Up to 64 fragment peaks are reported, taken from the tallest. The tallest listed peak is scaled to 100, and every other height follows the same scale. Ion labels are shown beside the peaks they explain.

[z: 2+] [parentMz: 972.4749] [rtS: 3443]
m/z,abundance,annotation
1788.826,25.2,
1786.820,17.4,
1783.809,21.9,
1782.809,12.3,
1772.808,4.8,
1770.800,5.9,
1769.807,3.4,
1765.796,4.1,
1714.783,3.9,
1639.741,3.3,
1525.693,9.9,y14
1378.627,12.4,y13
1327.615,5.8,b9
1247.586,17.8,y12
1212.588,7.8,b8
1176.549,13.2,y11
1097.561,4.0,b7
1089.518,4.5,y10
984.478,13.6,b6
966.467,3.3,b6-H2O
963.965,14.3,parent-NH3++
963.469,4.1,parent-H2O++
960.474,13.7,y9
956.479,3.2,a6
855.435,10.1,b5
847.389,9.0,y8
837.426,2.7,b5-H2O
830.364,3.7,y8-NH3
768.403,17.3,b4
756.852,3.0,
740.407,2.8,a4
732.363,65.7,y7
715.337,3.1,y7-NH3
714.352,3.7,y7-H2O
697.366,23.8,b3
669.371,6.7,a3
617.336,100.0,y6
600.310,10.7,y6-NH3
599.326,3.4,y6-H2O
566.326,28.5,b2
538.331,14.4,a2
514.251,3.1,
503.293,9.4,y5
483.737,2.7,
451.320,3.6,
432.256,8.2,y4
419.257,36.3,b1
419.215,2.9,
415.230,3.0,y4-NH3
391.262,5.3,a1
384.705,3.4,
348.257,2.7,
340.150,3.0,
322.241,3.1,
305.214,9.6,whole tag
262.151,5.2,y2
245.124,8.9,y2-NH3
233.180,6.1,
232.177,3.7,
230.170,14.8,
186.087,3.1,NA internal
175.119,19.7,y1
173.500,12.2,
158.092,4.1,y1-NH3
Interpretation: (+304.21)-NFMASELDDNAGLSR
Estimated confidence: 99%
Molecular formula: C75[13C]7H131N21[15N]2O29S | Theoretical neutral mass: 1942.9379 Da | Precursor mass error: -1.4 ppm | Share of listed intensity explained: 77% | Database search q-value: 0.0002 | Protein: Adhesion G protein-coupled receptor B3 (Adgrb3, D4A831) | Species: Rattus norvegicus | Observed mass: 1942.935 Da | Order not fixed by the main ion series: G12-L13

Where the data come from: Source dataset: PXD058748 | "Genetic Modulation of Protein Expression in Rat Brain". Organism(s): Rattus norvegicus. Conditions of this sample: material: whole brain. The peptides result from digestion with trypsin. Instrument and fragmentation method: Orbitrap Fusion, HCD.